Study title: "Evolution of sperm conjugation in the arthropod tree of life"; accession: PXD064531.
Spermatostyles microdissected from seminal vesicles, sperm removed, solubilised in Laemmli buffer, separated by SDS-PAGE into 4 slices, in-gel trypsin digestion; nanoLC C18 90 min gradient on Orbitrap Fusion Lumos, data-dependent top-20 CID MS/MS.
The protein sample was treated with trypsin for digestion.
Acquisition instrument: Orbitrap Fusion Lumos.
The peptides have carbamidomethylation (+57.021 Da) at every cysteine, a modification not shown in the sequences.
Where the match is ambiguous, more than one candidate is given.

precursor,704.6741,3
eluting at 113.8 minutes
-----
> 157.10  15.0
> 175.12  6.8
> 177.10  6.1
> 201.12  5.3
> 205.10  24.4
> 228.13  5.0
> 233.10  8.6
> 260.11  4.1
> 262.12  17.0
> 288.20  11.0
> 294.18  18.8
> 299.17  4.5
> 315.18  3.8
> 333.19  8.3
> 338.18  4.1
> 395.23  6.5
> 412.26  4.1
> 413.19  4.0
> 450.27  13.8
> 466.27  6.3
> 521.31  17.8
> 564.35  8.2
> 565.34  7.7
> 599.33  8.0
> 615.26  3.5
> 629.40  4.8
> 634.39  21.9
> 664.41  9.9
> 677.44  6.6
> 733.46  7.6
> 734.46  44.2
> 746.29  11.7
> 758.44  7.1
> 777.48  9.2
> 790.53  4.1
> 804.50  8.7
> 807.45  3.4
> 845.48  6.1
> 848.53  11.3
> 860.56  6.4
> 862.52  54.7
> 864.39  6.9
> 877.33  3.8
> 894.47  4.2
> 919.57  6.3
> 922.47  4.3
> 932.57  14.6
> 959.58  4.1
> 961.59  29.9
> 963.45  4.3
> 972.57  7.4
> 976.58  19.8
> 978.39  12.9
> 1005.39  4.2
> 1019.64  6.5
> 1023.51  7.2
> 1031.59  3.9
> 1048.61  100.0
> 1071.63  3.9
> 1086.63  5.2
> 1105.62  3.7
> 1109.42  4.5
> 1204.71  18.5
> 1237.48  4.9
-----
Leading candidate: TMMYQHADMAGAAVIAGVFK, near certain, 99%
PTMs: none | Calculated monoisotopic mass: 2111.0002 Da | Intensity explained: 24% | Bond coverage: 11 of 19 | Observed mass: 2111.000 Da
Assignments:
ion	m/z
a2	205.10
internal-AGV	228.13
b2	233.10
internal-MAG	260.11
y2	294.18
internal-GAAV	299.17
y4	450.27
y5	521.31
y6	634.39
y7	733.46
y8	804.50
y10	932.57
b8	978.39
b9	1109.42
b11	1237.48
Likely interfering peptide: GFGVSVQGIIIYR/2 at m/z 704.90, with y1 175.12, b3 262.12, y2 338.18, y4 564.35, y6 734.46, y7 862.52, y8 961.59, y9 1048.61, y11 1204.71